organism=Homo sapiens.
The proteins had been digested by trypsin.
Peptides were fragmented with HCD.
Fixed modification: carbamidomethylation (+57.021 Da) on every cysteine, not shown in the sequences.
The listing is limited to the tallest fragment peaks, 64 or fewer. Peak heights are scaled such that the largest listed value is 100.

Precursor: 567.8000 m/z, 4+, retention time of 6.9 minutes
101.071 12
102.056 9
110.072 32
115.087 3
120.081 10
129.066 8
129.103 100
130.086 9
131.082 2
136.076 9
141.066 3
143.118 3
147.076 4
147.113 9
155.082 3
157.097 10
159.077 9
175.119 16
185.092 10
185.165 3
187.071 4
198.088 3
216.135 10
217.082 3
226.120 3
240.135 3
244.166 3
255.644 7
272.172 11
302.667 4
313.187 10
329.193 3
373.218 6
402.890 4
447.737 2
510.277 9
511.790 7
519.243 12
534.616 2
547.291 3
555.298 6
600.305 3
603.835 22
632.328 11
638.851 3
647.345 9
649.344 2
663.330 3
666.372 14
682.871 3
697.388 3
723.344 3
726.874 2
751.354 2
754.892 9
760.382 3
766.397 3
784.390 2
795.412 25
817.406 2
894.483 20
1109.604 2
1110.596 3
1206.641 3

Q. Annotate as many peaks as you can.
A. 175.119 y1; 272.172 y2; 373.218 y3; 510.277 y4; 255.644 y4²⁺; 666.372 y6; 795.412 y7; 894.483 y8; 447.737 y8²⁺; 511.790 y9²⁺; 1109.604 y10; 555.298 y10²⁺; 1206.641 y11; 603.835 y11²⁺; 402.890 y11³⁺; 647.345 y12²⁺; 682.871 y13²⁺; 754.892 y15²⁺; 519.243 b5; 632.328 b6; 760.382 b7; 817.406 b8; 649.344 y6-NH3; 147.076 a2; 129.103 internal GV-CO; 131.082 internal SA-CO; 141.066 internal SA-H2O; 157.097 internal GV; 159.077 internal SA; 185.092 internal SP; 187.071 internal EG; 216.135 internal SK; 217.082 internal TD; 313.187 internal PSK; 101.071 imm(Q); 102.056 imm(E); 110.072 imm(H)

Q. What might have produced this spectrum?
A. SSKTDLQGSASPSKVEGVHTPR (confidence 90%)

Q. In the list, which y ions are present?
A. y1, y2, y3, y4, y6, y7, y8, y9, y10, y11, y12, y13 and y15.

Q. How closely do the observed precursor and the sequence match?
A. Taking 567.7949 as the calculated m/z, the error equals +8.9 ppm.